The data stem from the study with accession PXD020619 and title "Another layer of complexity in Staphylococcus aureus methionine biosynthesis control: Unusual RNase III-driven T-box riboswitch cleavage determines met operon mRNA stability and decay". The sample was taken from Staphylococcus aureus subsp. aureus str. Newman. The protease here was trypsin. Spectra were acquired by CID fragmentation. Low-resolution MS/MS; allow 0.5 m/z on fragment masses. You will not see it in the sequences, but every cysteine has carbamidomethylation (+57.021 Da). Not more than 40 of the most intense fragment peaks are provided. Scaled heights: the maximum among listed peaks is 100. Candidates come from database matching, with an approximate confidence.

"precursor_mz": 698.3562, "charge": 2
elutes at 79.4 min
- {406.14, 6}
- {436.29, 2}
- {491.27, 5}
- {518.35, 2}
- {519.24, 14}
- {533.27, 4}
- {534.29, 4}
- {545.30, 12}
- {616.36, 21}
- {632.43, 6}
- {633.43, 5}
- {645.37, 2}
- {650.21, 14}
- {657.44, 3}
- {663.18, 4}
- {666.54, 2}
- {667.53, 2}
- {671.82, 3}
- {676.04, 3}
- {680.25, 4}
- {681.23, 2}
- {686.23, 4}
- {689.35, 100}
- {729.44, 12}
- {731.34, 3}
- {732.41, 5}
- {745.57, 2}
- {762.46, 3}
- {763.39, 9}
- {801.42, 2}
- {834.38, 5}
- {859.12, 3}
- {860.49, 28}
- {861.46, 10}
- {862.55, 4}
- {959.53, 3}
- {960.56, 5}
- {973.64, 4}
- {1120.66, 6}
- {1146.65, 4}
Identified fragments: 545.30: y5 | 616.36: y6 +A | 729.44: y7 +L | 860.49: y8 +M | 973.64: y9 +I | 406.14: b3-NH3 | 518.35: b4-H2O | 519.24: b4-NH3 | 650.21: b5-NH3 | 762.46: b6-H2O | 763.39: b6-NH3 | 834.38: b7-NH3 | 689.35: precursor-H2O(2+) | 861.46: y8 M+1
Candidate sequences:
* QM(+15.99)FIMLAPTAEK - 0.99
Mods: oxidation on M2 | Matched intensity: 73% | Taxon: Staphylococcus aureus